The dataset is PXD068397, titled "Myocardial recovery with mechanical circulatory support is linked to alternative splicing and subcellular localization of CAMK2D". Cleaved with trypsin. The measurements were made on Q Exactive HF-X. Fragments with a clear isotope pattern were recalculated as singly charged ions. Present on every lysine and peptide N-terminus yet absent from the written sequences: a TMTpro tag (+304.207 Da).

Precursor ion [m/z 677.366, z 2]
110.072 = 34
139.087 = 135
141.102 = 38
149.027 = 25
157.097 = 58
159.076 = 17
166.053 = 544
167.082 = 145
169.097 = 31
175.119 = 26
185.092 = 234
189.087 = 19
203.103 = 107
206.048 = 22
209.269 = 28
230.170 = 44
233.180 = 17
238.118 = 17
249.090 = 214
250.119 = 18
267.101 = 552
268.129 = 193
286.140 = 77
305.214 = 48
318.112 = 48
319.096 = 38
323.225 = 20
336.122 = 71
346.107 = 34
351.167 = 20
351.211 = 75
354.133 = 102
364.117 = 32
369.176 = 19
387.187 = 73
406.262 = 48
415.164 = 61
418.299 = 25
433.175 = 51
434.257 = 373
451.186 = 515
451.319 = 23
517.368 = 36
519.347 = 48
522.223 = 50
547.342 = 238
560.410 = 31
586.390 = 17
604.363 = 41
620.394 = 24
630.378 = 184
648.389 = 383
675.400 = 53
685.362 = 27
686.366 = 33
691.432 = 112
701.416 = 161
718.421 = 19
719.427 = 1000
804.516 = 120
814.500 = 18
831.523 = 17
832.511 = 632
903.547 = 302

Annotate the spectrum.
141.102 internal AP-CO | 157.097 internal PS-CO | 166.053 y1 | 167.082 internal PS-H2O | 169.097 internal AP | 185.092 internal PS | 189.087 internal ST | 203.103 y2-CH4SO | 249.090 y2-H2O | 267.101 y2 | 268.129 internal PST-H2O | 286.140 internal PST | 305.214 tag ion | 336.122 y3-H2O | 354.133 y3 | 387.187 y4-CH4SO | 406.262 a1 | 433.175 y4-H2O | 434.257 b1 | 451.186 y4 | 519.347 a2 | 522.223 y5 | 547.342 b2 | 620.394 a3 | 630.378 b3-H2O | 648.389 b3 | 691.432 a4 | 701.416 b4-H2O | 719.427 b4 | 804.516 a5 | 814.500 b5-H2O | 832.511 b5 | 903.547 b6

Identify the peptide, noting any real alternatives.
EITALAPSTM(ox), near certain

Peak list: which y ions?
y1, y2, y3, y4 and y5.

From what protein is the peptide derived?
Actin, cytoplasmic 2 (ACTG1, P63261), residues 316 to 325; number of other genes with the same peptide: 5.

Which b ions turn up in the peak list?
b1, b2, b3, b4, b5 and b6.